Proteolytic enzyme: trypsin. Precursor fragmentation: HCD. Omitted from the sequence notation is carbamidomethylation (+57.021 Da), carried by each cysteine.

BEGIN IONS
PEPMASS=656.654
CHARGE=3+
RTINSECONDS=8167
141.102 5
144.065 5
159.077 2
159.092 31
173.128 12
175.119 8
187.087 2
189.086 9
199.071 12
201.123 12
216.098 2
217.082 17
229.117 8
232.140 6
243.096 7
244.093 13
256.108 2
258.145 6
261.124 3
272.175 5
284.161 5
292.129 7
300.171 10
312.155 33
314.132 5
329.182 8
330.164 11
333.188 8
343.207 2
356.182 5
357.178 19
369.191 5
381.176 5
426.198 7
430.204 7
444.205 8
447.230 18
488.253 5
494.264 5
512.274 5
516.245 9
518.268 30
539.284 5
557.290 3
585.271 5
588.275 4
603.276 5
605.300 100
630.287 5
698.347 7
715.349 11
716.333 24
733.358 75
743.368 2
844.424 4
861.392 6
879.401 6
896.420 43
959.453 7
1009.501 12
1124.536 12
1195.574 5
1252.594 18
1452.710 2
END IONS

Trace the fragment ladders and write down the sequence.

Precursor m/z 656.654, charge 3+, neutral mass 1966.940 Da.

y ions: C-terminus first, starting mass water plus a proton (19.018):
y1 175.119: +156.101 = R
y2 232.140: +57.021 = G
y3 333.188: +101.048 = T
y4 447.230: +114.042 = N
y5 518.268: +71.038 = A
y6 605.300: +87.032 = S
y7 733.358: +128.058 = Q
y8 896.420: +163.062 = Y
y9 1009.501: +113.081 = L/I
y10 1124.536: +115.035 = D
y11 1195.574: +71.038 = A
y12 1252.594: +57.020 = G
y14 1452.710: +200.116 = a gap that fits L/I + S, or T + V (order open)
Subtract the last y ion from the whole peptide (MH+): 515.24 = a gap, left open

b ions: N-terminus first, starting mass one proton (1.007):
b2 217.082: +216.075 = a gap that fits D + T, or E + S (order open)
b3 330.164: +113.082 = L/I
b4 516.245: +186.081 = W
b5 603.276: +87.031 = S
b 844.424: +241.148 = a gap that fits L/I + Q (order open)
b 959.453: +115.029 = D

Across the two ladders, b 603.276 to the complement of y 1252.594: 113.08 = L/I

That gives <216.075>LWSLGADLYQSANTGR; these steps do not settle the rest. Each L may be isoleucine.

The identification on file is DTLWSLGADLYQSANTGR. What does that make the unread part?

The gap of 216.075 is DT, calculated 216.075.
Whole peptide: calculated 1966.938 Da, measured 1966.940.

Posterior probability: 99%
What each peak is:
mz,ion
159.077,internal SA
159.092,immonium W
173.128,internal SL-28
175.119,y1
189.086,a2
199.071,b2-18
201.123,internal SL
216.098,internal QS
217.082,b2
229.117,internal DL
232.140,y2
244.093,internal GAD
258.145,internal SLG
272.175,internal LW-28
292.129,internal YQ
300.171,internal LW
312.155,b3-18
329.182,internal SLGA
330.164,b3
333.188,y3
357.178,internal LGAD
430.204,y4-17
447.230,y4
488.253,a4
516.245,b4
518.268,y5
585.271,b5-18
588.275,y6-17
603.276,b5
605.300,y6
698.347,b6-18
715.349,y7-18
716.333,y7-17
733.358,y7
844.424,b8
879.401,y8-17
896.420,y8
959.453,b9
1009.501,y9
1124.536,y10
1195.574,y11
1252.594,y12
1452.710,y14